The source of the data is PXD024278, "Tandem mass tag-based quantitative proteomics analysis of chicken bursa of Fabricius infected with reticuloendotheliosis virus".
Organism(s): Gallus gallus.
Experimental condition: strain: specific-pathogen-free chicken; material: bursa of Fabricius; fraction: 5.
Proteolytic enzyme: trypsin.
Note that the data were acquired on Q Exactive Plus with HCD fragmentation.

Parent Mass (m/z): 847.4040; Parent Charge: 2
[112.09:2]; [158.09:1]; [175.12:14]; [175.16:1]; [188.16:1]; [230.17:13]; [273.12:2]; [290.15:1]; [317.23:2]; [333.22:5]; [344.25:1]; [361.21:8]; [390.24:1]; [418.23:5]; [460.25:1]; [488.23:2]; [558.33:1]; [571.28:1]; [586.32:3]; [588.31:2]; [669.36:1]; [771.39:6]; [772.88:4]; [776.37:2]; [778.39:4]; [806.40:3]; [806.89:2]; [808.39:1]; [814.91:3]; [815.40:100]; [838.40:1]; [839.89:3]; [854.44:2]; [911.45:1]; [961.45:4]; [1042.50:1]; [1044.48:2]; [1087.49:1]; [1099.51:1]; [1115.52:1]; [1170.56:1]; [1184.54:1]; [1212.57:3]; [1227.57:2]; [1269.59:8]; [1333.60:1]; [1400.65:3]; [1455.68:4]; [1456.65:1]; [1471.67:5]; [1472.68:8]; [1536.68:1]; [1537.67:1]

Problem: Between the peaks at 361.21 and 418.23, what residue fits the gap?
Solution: Here the gap is 57.02, a match for glycine (G) with its residue mass of 57.02.

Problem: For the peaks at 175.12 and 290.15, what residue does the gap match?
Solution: Taking the difference yields 115.03, in agreement with aspartate (D), residue mass 115.03.

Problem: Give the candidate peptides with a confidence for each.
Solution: [+229.1629]-MGPAM[+15.9949]GQGMGAGIDR
P(correct): 0.99
Runners-up: nothing close

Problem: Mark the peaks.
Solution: 112.09 is immonium R-NH3, 158.09 is y1-NH3, 175.12 is y1, 230.17 is tag ion, 273.12 is y2-NH3, 290.15 is y2, 333.22 is a1, 361.21 is b1, 390.24 is a2, 418.23 is b2, 460.25 is y4, 558.33 is a4, 571.28 is y6-NH3, 586.32 is b4, 588.31 is y6, 669.36 is b5-CH4SO, 776.37 is y8, 815.40 is precursor-CH4SO++, 838.40 is precursor-H2O++, 854.44 is b7-CH4SO, 961.45 is y10, 1042.50 is b9-CH4SO, 1044.48 is y11-CH4SO, 1099.51 is b10-CH4SO, 1115.52 is y12-CH4SO, 1170.56 is b11-CH4SO, 1212.57 is y13-CH4SO, 1227.57 is b12-CH4SO, 1269.59 is y14-CH4SO, 1333.60 is y14, 1455.68 is b14-CH4SO

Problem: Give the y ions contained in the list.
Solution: y1, y2, y4, y6, y8, y10 and y14.

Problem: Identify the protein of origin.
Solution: Heterogeneous nuclear ribonucleoprotein M (HNRNPM, A0A8V1AIA0), residues 638 to 652.

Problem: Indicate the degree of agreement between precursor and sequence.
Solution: The m/z should be 847.4047 in theory, so the error is -0.8 ppm.

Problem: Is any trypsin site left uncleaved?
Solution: No missed cleavages.